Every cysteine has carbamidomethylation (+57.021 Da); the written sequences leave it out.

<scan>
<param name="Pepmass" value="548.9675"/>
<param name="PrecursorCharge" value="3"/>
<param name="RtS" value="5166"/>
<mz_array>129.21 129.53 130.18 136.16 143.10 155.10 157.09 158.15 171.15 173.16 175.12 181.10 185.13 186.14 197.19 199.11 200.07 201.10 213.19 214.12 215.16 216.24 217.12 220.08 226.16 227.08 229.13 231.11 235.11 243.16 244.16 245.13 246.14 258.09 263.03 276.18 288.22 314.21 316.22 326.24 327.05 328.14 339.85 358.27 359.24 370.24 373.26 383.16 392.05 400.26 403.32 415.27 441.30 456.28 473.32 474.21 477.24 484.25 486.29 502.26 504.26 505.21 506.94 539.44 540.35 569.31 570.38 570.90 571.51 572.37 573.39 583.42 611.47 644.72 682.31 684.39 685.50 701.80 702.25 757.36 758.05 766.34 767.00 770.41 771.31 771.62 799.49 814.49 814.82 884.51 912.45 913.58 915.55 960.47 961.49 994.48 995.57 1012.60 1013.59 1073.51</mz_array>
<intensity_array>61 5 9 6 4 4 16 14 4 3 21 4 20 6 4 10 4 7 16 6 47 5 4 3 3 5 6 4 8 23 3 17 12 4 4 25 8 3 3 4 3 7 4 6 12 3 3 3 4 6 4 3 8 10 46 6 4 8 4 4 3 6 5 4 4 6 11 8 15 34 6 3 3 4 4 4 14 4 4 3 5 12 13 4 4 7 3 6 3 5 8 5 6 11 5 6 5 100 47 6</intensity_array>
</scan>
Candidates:
#1 IEDFKPTELVNIAR	0.99
Mods: none
Molecular formula: C74H121N19O23
Calculated mass: 1643.8883 Da
Matched intensity: 48%
Protein's organism: Prymnesium parvum
Precursor neutral mass: 1643.881 Da
Fragment annotation: 1012.60 y9, 215.16 a2, 1013.59 y9 iso1, 473.32 y4, 572.37 y5, 243.16 b2, 175.12 y1, 157.09 y1-18, 685.50 y6, 246.14 y2, 359.24 y3, 766.34 y13^2, 960.47 b8, 456.28 y4-17, 570.90 y10^2, 358.27 b3, 1073.51 b9, 573.39 y5 iso1, 814.49 y7, 915.55 y8, 229.13 y2-17, 505.21 b4, 474.21 y4 iso1, 961.49 b8 iso1, 506.94 y9^2

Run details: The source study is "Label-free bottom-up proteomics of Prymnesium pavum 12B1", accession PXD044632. The sample was obtained from Prymnesium parvum. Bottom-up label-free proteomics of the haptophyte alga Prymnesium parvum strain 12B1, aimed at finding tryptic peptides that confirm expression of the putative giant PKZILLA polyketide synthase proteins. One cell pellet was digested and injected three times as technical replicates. Digestion: trypsin. Precursors were fragmented using HCD; instrument: Orbitrap Fusion. Low-resolution MS/MS; allow 0.5 m/z on fragment masses.